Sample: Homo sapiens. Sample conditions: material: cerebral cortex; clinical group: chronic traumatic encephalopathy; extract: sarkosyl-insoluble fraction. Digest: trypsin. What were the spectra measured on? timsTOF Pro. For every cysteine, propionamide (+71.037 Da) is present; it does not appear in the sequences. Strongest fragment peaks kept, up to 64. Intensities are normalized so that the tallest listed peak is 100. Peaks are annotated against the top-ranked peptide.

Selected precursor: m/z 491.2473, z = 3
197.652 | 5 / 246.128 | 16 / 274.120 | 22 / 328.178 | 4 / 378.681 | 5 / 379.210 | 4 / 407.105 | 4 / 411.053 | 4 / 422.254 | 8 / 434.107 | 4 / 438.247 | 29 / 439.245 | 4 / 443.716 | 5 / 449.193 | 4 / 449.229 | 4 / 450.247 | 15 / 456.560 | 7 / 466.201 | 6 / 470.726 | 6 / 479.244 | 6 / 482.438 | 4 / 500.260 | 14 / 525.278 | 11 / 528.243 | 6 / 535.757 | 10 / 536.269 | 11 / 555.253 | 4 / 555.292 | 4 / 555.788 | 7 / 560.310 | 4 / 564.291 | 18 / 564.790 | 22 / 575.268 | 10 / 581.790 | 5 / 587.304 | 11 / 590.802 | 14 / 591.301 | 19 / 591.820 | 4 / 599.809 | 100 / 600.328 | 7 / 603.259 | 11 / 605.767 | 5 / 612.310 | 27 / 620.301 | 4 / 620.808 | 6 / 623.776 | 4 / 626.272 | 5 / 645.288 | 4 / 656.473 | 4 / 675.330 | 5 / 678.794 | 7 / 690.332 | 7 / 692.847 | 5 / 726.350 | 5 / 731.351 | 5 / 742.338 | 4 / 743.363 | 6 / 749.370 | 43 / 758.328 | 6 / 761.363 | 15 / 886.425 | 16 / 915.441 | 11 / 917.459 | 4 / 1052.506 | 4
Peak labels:
599.809 → y12(2+)
749.370 → y7
438.247 → y4
612.310 → y6
564.790 → y11(2+) 13C
274.120 → b2
591.301 → y12-17(2+)
564.291 → y11(2+)
886.425 → y8
246.128 → a2
500.260 → y9(2+)
590.802 → y12-18(2+)
525.278 → y5
443.716 → y8(2+)
731.351 → y7-18
692.847 → y13(2+)
449.193 → int(HHSS)
379.210 → int(GALH)
Top candidate: SWAGALHHSSPGHK (0.99)
Formula: C65H94N22O18 | Theoretical neutral mass: 1470.7116 Da | Intensity explained: 57% | Backbone bonds with an ion: 9 of 13 | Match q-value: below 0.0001 | Protein match: MAP7 domain-containing protein 1 (MAP7D1, Q3KQU3) | Location: 232-245 | Cleavage: one end was not made by the enzyme | Residues the ladder does not order: G4-A5, P11-K14